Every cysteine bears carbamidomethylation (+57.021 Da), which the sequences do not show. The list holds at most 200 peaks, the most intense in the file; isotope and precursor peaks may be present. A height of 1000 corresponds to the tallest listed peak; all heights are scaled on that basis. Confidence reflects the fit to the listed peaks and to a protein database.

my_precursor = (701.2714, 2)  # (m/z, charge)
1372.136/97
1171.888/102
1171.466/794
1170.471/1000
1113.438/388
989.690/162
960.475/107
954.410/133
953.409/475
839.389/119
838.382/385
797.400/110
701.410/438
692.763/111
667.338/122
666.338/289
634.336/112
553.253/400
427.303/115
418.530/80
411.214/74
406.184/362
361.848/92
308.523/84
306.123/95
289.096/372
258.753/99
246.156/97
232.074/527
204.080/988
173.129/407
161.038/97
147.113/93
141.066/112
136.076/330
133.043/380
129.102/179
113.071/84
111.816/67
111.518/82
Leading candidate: CAGCDGDLFCAR
Estimated probability: 99%
Molecular formula: C54H84N18O20S3
Mass error: +0.8 ppm
Bond coverage: 8 of 11
Protein match: Abscission/NoCut checkpoint regulator (ZFYVE19, Q96K21)
Protein's organism: Homo sapiens
Assigned peaks: 1170.471 y10, 204.080 a2, 1171.466 y10 M+1, 232.074 b2, 953.409 y8, 553.253 y4, 1113.438 y9, 838.382 y7, 133.043 a1, 289.096 b3, 406.184 y3, 666.338 y5, 954.410 y8 M+1, 667.338 y5 M+1, 839.389 y7 M+1, 692.763 precursor-NH3++, 246.156 y2

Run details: Species of origin: Homo sapiens. Sample details: method: Q Exactive, LC-MS/MS. Proteolysis: trypsin. Fragmentation mode: HCD.